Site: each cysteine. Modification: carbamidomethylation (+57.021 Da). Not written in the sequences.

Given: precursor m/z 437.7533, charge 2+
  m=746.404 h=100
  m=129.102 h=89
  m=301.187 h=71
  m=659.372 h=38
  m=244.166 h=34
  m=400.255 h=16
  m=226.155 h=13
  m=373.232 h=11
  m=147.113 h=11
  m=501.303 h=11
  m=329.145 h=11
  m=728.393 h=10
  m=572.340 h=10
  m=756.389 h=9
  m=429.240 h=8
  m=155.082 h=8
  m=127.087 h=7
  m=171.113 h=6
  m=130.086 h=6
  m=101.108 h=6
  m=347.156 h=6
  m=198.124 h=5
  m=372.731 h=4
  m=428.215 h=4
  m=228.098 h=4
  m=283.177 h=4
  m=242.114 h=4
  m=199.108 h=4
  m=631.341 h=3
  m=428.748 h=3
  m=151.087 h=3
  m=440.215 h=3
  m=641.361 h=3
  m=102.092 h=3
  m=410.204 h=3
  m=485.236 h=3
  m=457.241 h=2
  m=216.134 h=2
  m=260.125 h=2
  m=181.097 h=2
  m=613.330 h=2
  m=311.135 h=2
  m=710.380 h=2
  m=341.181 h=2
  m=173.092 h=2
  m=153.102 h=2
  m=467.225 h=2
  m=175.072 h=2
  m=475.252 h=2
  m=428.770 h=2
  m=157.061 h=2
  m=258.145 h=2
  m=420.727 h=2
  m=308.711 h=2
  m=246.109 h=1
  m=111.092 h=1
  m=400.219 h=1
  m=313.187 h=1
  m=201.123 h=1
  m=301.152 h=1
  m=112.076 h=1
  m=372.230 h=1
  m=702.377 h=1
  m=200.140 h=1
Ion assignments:
y1 +K: 147.113
y2 +P: 244.166
y3 +G: 301.187
y4 +V: 400.255
y5 +T: 501.303
y6 +A: 572.340
y7 +S: 659.372
y8 +S: 746.404
b2 +KS: 216.134
b5 +SAT: 475.252
b7 +VG: 631.341
b8 +P: 728.393
y1-H2O: 129.102
y1-NH3: 130.086
y2-H2O: 226.155
y3-H2O: 283.177
y7-H2O: 641.361
b2-H2O: 198.124
b2-NH3: 199.108
b5-H2O: 457.241
b7-H2O: 613.330
b8-H2O: 710.380
a1: 101.108
precursor-H2O(2+): 428.748
precursor-NH3(2+): 429.240
GP-CO internal: 127.087
GP internal: 155.082
SS-H2O internal: 157.061
AT internal: 173.092
SS internal: 175.072
TV internal: 201.123
SSA-H2O internal: 228.098
SAT-H2O internal: 242.114
SSA internal: 246.109
TVG internal: 258.145
SAT internal: 260.125
SSAT internal: 347.156
Best candidate: KSSATVGPK
ID confidence: confident
Calculated mass: 873.4920 Da; Error: +0.1 ppm; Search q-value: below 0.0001; Protein match: Histone H2AX (H2ax, P27661); Taxon: Mus musculus; Order not fixed by the main ion series: none

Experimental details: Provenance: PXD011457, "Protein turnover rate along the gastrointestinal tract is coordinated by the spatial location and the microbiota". The sample was obtained from Mus musculus. The sample: fraction: SAX fraction pH 11. Protein cleavage by trypsin. Fragmentation was carried out by HCD.